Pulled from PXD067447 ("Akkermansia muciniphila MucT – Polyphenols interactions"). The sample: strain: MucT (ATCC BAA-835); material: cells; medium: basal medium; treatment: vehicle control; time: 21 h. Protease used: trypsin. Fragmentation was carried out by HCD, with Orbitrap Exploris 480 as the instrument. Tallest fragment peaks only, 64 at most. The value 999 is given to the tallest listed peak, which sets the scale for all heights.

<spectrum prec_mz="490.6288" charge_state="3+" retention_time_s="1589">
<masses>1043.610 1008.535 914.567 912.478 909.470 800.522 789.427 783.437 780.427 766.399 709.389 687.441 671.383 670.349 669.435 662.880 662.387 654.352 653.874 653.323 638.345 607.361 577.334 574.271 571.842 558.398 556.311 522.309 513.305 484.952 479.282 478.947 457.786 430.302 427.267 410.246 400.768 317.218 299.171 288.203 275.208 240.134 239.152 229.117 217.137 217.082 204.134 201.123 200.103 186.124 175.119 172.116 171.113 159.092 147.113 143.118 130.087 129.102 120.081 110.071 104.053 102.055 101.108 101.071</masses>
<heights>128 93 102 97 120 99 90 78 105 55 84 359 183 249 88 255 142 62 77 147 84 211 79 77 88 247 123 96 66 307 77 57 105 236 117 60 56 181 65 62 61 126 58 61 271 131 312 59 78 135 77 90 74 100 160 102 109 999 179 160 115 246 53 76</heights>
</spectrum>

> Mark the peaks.
147.113,y(1) +K
204.134,y(2) +G
317.218,y(3) +L
430.302,y(4) +L
558.398,y(5) +K
687.441,y(6) +E
800.522,y(7) +L
400.768,y(7)++
914.567,y(8) +N
457.786,y(8)++
1043.610,y(9) +E
522.309,y(9)++
571.842,y(10)++ +V
607.361,y(11)++ +A
427.267,b(4)
556.311,b(5) +E
670.349,b(6) +N
783.437,b(7) +L
912.478,b(8) +E
577.334,b(10)++ +KL
662.387,b(12)++ +LG
129.102,y(1)-H2O
130.087,y(1)-NH3
186.124,y(2)-H2O
669.435,y(6)-H2O
513.305,y(9)-H2O++
662.880,y(12)-NH3++
239.152,b(2)-H2O
240.134,b(2)-NH3
120.081,b(2)-H2O++
653.323,b(6)-NH3
653.874,b(12)-NH3++
101.108,a(1)
484.952,parent-NH3+++
143.118,int(AV-CO)
171.113,int(AV)
200.103,int(QA)
201.123,int(VE-CO)
229.117,int(VE)
299.171,int(QAV)
101.071,immonium Q
102.055,immonium E

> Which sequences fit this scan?
KQAVENLEKLLGK (0.99)

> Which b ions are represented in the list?
b4, b5, b6, b7, b8, b10 and b12.

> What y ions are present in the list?
y1, y2, y3, y4, y5, y6, y7, y8, y9, y10 and y11.

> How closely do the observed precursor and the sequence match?
From the calculated m/z, 490.6277, an error of +2.2 ppm follows.